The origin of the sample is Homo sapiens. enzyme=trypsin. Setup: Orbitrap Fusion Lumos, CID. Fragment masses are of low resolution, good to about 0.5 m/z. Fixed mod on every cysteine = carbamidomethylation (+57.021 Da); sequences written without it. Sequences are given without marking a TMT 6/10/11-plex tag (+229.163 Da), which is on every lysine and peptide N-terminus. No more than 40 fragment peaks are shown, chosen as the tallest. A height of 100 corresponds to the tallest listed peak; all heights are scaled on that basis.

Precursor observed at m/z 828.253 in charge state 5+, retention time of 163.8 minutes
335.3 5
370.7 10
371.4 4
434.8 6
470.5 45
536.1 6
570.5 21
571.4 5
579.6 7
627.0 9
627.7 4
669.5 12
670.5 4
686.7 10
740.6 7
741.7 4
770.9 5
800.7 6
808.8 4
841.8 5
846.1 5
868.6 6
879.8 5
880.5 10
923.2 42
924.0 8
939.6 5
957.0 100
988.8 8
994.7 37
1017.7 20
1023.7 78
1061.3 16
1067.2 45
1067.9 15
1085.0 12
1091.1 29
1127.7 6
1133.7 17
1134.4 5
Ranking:
1. IVQVAQAMSLTEDVLAAALADHLPEDKWSAEK (prob. 90%)
Formula: C176[13C]12H305N42[15N]3O56S
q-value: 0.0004
From protein: GPI-anchor transamidase component PIGS (PIGS, Q96S52)
Protein's organism: Homo sapiens
Measured neutral mass: 4136.229 Da
Order not fixed by the main ion series: I1-Q3, M8-S9, L10-T11, E12-D13, V14-L15, A16-K32
Peaks accounted for: b7^2 = 470.5; y25^3 = 1067.2; y21^3 = 923.2; y23^3 = 994.7; b3 = 570.5; y24-18^3 or y24-17^3 = 1017.7; y27^3 = 1133.7; y25-18^3 or y25-17^3 = 1061.3; b4 = 669.5; y15^2 or y26-18^3 = 1085.0; b5^2 = 370.7; b11^2 = 686.7; b5 = 740.6; b6 = 868.6; y17^3 = 770.9; b3+i = 571.4; y19^3 = 841.8; b7 = 939.6; b4+i = 670.5; b5+i = 741.7